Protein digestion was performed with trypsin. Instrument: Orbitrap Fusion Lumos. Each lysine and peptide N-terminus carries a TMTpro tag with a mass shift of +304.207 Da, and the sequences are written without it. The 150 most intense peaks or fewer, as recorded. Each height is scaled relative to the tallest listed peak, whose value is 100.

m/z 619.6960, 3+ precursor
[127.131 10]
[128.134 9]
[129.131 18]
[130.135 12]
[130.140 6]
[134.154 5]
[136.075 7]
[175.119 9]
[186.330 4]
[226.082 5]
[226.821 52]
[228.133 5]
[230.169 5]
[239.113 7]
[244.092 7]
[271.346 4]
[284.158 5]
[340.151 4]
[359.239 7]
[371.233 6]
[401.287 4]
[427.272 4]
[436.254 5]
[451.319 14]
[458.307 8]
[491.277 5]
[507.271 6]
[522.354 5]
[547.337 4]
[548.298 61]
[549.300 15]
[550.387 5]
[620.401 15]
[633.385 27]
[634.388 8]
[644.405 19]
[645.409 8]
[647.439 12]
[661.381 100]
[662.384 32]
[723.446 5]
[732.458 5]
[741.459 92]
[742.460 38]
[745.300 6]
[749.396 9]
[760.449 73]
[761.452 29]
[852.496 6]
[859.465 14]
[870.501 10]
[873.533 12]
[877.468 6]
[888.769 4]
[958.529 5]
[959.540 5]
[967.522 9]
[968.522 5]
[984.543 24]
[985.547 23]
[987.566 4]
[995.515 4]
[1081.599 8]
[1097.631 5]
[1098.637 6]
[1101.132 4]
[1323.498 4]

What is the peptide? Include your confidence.
GQ[Deamidated]GIVLNEPSVVAIR, 0.98

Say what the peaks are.
b4	661.381
y7	741.459
b5	760.449
b3	548.298
y7 13C	742.460
b4 13C	662.384
b5 13C	761.452
a4	633.385
y9	984.543
y9 13C	985.547
y6	644.405
reporter	129.131
b3 13C	549.300
reporter	130.135
b6	873.533
y8	870.501
reporter	127.131
y1	175.119
y9-NH3	967.522
reporter	128.134
y6 13C	645.409
a4 13C	634.388
y4	458.307
y3	359.239
int(NE)	244.092
y7++	371.233
y8-H2O	852.496
y10 13C	1098.637
reporter	130.140
y10	1097.631
b2	491.277
a5	732.458
int(LN)	228.133
int(NE-H2O)	226.082
reporter	134.154
y7-H2O	723.446
int(PSV)	284.158
y9-NH3 13C	968.522